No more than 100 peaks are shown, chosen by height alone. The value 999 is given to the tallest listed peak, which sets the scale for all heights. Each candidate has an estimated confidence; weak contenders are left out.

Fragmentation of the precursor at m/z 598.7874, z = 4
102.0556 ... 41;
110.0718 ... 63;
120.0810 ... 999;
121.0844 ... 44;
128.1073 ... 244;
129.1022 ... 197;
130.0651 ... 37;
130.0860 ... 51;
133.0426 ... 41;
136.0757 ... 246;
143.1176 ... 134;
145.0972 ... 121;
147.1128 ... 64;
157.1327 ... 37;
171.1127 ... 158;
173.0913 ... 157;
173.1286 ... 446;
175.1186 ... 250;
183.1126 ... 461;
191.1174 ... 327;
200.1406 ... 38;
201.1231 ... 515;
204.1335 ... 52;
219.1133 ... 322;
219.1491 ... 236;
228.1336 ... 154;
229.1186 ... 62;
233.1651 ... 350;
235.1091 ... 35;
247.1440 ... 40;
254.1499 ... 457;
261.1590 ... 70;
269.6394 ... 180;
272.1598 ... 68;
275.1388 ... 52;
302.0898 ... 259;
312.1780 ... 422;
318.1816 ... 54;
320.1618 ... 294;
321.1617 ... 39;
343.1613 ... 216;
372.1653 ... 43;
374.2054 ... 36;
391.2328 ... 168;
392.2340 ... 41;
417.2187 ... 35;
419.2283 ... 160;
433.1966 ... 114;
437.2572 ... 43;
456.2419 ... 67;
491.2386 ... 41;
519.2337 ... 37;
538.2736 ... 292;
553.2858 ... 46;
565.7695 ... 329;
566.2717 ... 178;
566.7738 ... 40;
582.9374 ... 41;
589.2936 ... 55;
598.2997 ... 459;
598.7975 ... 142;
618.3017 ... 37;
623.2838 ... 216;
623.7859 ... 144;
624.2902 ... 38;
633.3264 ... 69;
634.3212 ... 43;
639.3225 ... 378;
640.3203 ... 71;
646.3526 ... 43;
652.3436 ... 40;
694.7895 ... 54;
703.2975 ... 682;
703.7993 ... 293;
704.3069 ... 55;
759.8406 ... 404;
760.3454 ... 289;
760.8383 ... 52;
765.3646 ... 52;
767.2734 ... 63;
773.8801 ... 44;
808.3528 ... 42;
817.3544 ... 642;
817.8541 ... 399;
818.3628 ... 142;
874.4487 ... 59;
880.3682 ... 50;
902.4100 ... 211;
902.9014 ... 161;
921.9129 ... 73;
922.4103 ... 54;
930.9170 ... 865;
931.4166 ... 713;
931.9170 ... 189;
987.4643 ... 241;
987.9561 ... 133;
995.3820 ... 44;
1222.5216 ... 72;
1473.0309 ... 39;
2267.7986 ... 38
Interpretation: VTAFIGGLDLC(cam)DGRYDTPEHR (99%)
Modified residues: carbamidomethylation on C11; Chemical formula: C103H158N30O34S; Theoretical neutral mass: 2391.1277 Da; Precursor error: -3.0 ppm; Share of listed intensity explained: 80%; Bond coverage: 15 of 20; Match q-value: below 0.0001
Annotation: 102.06 is imm(E); 110.07 is imm(H); 120.08 is imm(F); 121.08 is imm(F) M+1; 133.04 is imm(C(cam)); 136.08 is imm(Y); 143.12 is int. IG-CO; 145.10 is int. TA-CO; 171.11 is int. IG; 173.09 is int. TA; 173.13 is a2+; 175.12 is y1+; 183.11 is b2-H2O+; 191.12 is int. AF-CO; 201.12 is b2+; 219.11 is int. AF; 228.13 is int. IGG; 229.12 is int. LD; 233.17 is int. FI-CO; 254.15 is b3-H2O+; 261.16 is int. FI; 269.64 is y4++; 272.16 is b3+; 312.18 is y2+; 318.18 is int. FIG; 320.16 is y5++; 343.16 is int. GGLD; 391.23 is a4+; 392.23 is a4+ M+1; 419.23 is b4+; 538.27 is y4+; 565.77 is y9++; 566.27 is y9++ M+1; 566.77 is y9++ M+2; 582.94 is y14+++; 623.28 is y10++; 623.79 is y10++ M+1; 624.29 is y10++ M+2; 639.32 is y5+; 640.32 is y5+ M+1; 646.35 is b7+; 694.79 is y11-NH3++; 703.30 is y11++; 703.80 is y11++ M+1; 704.31 is y11++ M+2; 759.84 is y12++; 760.35 is y12++ M+1; 808.35 is y13-H2O++; 817.35 is y13++; 817.85 is y13++ M+1; 818.36 is y13++ M+2; 902.41 is y15++; 921.91 is y16-H2O++; 922.41 is y16-H2O++ M+1; 930.92 is y16++; 931.42 is y16++ M+1; 931.92 is y16++ M+2; 987.46 is y17++

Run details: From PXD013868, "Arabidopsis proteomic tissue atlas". The sample analysed here came from Arabidopsis thaliana. Sample details: strain: Columbia-0; genotype: wild type. The sample was digested using trypsin. Tandem mass spectra were obtained on Q Exactive HF by means of HCD fragmentation.